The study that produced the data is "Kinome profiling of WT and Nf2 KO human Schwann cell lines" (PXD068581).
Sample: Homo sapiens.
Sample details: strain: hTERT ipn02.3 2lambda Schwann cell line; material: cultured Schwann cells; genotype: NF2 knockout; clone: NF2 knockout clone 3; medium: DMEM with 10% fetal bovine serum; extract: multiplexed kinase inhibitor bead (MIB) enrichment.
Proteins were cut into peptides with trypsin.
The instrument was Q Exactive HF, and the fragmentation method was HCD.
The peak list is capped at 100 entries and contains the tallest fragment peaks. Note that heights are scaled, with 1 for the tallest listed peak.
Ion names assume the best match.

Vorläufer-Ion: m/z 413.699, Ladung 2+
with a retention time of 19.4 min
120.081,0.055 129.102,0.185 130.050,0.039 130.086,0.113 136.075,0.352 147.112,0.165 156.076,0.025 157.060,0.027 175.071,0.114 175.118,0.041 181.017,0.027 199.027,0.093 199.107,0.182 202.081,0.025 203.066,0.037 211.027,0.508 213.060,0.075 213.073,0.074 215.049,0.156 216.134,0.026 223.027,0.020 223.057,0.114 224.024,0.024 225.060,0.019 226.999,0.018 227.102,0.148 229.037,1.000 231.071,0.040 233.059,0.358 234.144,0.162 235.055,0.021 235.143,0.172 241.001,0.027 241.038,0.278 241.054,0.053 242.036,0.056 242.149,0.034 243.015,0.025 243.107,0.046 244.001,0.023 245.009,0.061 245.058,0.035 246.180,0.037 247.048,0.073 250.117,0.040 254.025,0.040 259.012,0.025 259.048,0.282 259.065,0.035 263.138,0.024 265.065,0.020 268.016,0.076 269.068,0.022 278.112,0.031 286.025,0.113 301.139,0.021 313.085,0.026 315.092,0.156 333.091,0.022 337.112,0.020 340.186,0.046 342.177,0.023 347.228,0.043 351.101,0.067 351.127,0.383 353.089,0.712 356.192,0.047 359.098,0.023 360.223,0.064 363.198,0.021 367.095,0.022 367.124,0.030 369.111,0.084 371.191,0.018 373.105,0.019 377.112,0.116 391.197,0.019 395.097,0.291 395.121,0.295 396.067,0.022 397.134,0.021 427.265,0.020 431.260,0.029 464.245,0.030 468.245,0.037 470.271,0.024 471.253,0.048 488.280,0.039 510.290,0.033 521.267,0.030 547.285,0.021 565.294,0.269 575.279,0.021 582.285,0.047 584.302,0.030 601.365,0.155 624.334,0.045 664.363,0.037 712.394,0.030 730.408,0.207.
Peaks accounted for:
129.102	y_1-H2O
130.086	y_1-NH3
136.075	Imm-Y
147.112	y_1
175.071	a_2
203.066	b_2
216.134	y_2-H2O
234.144	y_2
347.228	y_3
510.290	y_4
624.334	y_5
First choice: DSNYISK
Assignment confidence: 0.90
Runners-up: -
Modifications: none
Monoisotopic mass: 825.3868 Da
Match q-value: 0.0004
Source protein: Platelet-derived growth factor receptor beta (PDGFRB, P09619)
Protein's organism: Homo sapiens
Observed mass: 825.383 Da